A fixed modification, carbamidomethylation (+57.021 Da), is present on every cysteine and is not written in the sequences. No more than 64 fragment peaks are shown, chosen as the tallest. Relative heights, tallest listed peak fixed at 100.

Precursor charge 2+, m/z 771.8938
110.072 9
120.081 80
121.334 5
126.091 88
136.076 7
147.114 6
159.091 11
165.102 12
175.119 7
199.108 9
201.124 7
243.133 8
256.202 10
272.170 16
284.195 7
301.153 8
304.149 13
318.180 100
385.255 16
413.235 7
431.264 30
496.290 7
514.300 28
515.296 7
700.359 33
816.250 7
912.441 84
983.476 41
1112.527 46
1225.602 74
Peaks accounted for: 175.119 = y1 | 272.170 = y2 | 385.255 = y3 | 514.300 = y4 | 700.359 = y6 | 912.441 = y8 | 983.476 = y9 | 1112.527 = y10 | 1225.602 = y11 | 318.180 = b2 | 431.264 = b3 | 496.290 = y4-H2O | 301.153 = b2-NH3 | 243.133 = internal LE | 256.202 = internal K(ac)L-CO | 284.195 = internal K(ac)L | 120.081 = imm(F) | 126.091 = imm(K(ac)-NH3)
Putative IDs:
- FK(ac)LEAPDADELPR | 0.95
Mass error: +0.3 ppm
Share of listed intensity explained: 87%
Backbone bonds with an ion: 9 of 12
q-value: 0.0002
Taxon: Mus musculus
Observed mass: 1541.773 Da
Residues the ladder does not order: F1-K2, P6-D7, A8-D9

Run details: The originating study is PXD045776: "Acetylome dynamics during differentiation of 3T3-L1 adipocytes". The sample under study is from Mus musculus. Urea lysis, reduction, alkylation, trypsin digestion; acetyl-lysine peptide immunoaffinity enrichment (PTMScan kit); label-free nano-LC (C18, 170 min gradient) on Q Exactive HF, positive mode, data-dependent top 10 acquisition. Sample conditions: strain: 3T3-L1; material: differentiating adipocyte cells; extract: acetyl-lysine peptide immunoaffinity enrichment. Digestion: trypsin. Analysis was carried out on Q Exactive HF.